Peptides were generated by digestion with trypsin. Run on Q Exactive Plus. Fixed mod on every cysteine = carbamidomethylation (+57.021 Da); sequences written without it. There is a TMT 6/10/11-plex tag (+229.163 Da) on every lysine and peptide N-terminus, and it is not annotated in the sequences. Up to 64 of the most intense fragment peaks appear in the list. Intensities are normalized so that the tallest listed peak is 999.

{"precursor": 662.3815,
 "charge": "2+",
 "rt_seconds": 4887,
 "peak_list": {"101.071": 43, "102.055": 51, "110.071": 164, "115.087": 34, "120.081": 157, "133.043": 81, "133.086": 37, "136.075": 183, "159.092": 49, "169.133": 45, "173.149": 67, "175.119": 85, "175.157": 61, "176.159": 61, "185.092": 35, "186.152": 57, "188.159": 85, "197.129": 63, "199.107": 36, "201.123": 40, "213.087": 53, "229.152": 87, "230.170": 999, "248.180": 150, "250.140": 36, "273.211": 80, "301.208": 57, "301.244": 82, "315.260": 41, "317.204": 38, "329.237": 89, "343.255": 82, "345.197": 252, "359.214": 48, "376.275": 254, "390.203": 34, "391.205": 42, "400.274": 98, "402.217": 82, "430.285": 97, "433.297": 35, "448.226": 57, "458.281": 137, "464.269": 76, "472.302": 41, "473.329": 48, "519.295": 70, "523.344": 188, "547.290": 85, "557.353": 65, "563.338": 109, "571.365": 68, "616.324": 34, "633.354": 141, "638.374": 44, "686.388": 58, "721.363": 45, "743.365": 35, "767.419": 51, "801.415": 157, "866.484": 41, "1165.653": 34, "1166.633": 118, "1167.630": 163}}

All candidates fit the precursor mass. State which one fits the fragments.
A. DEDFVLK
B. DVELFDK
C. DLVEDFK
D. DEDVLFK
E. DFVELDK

Option C.

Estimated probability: 99%
Annotated peaks:
Imm-E 102.055
Imm-F 120.081
tag ion 230.170
a1 317.204
b1 345.197
y1 376.275
a2 430.285
b2 458.281
y2 523.344
b3 557.353
y3 638.374
b4 686.388
y4 767.419
b5 801.415
y5 866.484